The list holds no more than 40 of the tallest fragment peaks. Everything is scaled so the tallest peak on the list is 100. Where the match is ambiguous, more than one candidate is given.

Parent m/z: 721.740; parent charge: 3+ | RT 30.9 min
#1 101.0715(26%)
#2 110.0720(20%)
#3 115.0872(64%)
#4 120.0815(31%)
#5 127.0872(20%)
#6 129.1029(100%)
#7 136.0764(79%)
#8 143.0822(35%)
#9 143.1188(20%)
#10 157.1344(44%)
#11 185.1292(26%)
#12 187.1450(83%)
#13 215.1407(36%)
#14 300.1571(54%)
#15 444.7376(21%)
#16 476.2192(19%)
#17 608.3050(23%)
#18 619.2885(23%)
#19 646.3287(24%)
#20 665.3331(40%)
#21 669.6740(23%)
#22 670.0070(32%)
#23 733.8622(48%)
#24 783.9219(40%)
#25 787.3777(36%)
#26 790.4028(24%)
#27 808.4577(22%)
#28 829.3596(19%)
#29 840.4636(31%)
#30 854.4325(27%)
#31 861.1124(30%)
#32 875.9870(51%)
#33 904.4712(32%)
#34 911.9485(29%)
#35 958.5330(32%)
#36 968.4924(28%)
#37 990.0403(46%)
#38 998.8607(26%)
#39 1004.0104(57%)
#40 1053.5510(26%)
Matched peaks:
129.1029  y1-H2O
300.1571  b3
875.9870  y16(2+)
990.0403  y18(2+)
157.1344  a2
783.9219  y14(2+)
120.0815  imm. F
840.4636  y15(2+)
101.0715  imm. Q
185.1292  b2
Best hit: ALDIALGQIEKQFGKGSIM(ox)K, probability 90%
Modified residues: oxidation on M19
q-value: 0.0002
Protein: Protein RecA (recA, A0A8S0WQA3)
Order not fixed by the main ion series: A1-L2, G7-K20

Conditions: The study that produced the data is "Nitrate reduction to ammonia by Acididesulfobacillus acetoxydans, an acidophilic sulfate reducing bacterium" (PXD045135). The sample under study is from Acididesulfobacillus acetoxydans. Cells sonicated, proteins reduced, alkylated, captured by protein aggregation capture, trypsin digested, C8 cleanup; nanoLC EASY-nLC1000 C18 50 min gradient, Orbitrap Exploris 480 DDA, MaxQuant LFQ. Sample conditions: strain: DSM 29876; material: cells; medium: anoxic basal medium with glycerol and yeast extract; time: mid-exponential phase; treatment: sulfate as electron acceptor (20 mM sulfate). Proteins were subjected to digestion with trypsin. Tandem mass spectra were obtained on Orbitrap Exploris 480 by means of HCD fragmentation.